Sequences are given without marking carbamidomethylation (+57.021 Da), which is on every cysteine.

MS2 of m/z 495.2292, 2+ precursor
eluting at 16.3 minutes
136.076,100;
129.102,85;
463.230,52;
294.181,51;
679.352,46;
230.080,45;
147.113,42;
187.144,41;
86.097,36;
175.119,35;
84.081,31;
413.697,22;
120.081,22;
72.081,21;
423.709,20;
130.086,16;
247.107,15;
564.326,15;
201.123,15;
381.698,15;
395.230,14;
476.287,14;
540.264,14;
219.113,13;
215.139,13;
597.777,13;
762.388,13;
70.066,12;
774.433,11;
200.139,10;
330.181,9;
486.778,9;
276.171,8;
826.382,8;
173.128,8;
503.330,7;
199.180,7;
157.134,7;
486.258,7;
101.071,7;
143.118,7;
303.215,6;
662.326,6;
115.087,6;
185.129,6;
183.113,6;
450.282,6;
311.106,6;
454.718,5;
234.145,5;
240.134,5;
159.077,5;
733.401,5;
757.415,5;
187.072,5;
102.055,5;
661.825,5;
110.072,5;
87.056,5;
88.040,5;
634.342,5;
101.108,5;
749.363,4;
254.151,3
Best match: YM(+15.99)DNFKR (confidence 99%)
PTMs: oxidation on M2
Molecular formula: C43H64N12O13S
Precursor error: +0.2 ppm
Explained intensity: 39%
Bonds covered: 6 of 6
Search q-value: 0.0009
Order not shown by the fragments: none
Annotated peaks: 84.081 = imm K-NH3, 87.056 = imm N, 88.040 = imm D, 101.108 = imm K, 120.081 = imm F, 136.076 = imm Y, 175.119 = y1, 247.107 = b2-CH4SO, 303.215 = y2, 311.106 = b2, 381.698 = y6-CH4SO++, 413.697 = y6++, 450.282 = y3, 463.230 = parent-CH4SO++, 564.326 = y4, 662.326 = y5-NH3, 679.352 = y5, 762.388 = y6-CH4SO, 826.382 = y6

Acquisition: Digestion enzyme: trypsin.